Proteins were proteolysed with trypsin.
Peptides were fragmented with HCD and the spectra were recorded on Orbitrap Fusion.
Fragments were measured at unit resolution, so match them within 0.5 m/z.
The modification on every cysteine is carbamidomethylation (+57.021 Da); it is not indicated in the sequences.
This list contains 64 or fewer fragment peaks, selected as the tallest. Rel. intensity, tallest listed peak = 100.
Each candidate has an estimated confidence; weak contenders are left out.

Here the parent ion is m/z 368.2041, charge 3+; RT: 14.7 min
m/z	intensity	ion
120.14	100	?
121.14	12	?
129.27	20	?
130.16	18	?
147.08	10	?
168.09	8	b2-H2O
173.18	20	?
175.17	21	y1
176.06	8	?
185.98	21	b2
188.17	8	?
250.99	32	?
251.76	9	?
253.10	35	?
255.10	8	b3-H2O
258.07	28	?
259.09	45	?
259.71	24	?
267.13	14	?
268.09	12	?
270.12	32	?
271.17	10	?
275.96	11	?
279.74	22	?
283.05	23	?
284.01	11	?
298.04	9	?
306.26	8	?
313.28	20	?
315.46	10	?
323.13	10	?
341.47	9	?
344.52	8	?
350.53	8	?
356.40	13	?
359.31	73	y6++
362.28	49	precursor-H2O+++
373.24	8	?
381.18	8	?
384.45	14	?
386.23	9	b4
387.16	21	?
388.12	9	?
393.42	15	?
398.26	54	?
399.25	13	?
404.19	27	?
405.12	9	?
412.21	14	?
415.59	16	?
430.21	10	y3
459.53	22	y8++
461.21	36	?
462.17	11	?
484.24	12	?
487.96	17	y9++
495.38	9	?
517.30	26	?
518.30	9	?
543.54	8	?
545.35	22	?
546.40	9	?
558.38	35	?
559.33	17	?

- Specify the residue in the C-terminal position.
  It is arginine (R).

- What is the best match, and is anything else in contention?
  QGSLSEAVRR (99%)

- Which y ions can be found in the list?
  y1, y3, y6, y8 and y9.

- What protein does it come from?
  Protein-tyrosine-phosphatase (KEC54_14335, A0A2N9AS16), residues 151 to 160 (not unique: other genes encoding it, 1).

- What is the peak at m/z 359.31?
  It is y6++ at m/z 359.31: the last 6 residues (SEAVRR), charge 2+.

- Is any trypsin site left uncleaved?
  The missed-cleavage count is 1, with no cut after R9.